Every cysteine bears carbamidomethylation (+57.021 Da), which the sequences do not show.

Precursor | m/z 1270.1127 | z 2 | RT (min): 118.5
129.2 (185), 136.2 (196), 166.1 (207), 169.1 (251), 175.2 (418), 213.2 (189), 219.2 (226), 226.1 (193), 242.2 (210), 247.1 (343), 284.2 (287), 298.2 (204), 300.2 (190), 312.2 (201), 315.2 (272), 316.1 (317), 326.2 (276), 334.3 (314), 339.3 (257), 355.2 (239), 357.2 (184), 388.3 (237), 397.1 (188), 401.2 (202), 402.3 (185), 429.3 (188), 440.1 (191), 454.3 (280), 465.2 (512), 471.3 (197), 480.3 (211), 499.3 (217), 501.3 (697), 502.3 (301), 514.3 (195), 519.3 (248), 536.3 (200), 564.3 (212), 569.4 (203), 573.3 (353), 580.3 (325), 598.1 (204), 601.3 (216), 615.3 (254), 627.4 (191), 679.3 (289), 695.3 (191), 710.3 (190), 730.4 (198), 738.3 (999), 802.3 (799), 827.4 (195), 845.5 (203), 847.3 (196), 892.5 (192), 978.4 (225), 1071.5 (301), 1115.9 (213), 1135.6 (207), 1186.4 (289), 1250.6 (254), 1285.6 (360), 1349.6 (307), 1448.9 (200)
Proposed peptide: VM[+15.9949]SMVDSVLLVVDAFDGPM[+15.9949]PQTR (confidence 0.95)
Chemical formula: C109H179N27O36S3
Precursor error: -2.4 ppm
Share of listed intensity explained: 41%
Bonds covered: 13 of 22
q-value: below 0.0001
Peak identities: y1 175.2; a2 219.2; b2 247.1; b3-H2O 316.1; b3 334.3; b4 465.2; y4 501.3; y4 M+1 502.3; a5 536.3; b5 564.3; b6 679.3; a7 738.3; y7 802.3; b8-H2O 847.3; b9 978.4; y10 1135.6; y11 1250.6; y12 1349.6; y13 1448.9

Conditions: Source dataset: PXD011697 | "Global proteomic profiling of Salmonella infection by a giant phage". Conditions of this sample: organism: Salmonella enterica serovar Typhimurium; material: cells; medium: M9CA medium with glucose. Enzymatic digestion was performed using trypsin. Measured on Orbitrap Fusion Lumos. Fragments were measured at unit resolution, so match them within 0.5 m/z.